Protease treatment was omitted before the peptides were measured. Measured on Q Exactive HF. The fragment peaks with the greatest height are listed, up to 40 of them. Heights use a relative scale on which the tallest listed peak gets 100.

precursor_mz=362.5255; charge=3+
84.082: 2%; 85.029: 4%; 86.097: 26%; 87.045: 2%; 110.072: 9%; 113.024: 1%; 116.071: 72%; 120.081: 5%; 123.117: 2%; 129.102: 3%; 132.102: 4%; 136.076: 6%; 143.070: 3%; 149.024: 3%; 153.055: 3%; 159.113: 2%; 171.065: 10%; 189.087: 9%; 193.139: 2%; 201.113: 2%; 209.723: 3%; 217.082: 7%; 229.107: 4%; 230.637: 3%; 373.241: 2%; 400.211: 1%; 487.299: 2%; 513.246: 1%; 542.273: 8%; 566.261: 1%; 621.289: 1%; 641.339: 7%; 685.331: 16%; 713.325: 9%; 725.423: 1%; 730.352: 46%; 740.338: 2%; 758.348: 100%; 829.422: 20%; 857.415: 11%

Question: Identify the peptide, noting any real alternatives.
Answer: SEKEFHVLP (high, 98%)

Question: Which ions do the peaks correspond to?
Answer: 84.082 (immonium K-NH3); 86.097 (immonium L/I); 110.072 (immonium H); 116.071 (y1+); 120.081 (immonium F); 189.087 (a2+); 217.082 (b2+); 513.246 (internal EFHV); 542.273 (internal KEFH); 621.289 (b5+); 730.352 (a6+); 740.338 (b6-H2O+); 758.348 (b6+); 829.422 (a7+); 857.415 (b7+)

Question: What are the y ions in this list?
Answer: y1.

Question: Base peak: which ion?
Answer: For m/z 758.348, the assignment is b6+: the first 6 residues (SEKEFH), charge 1+.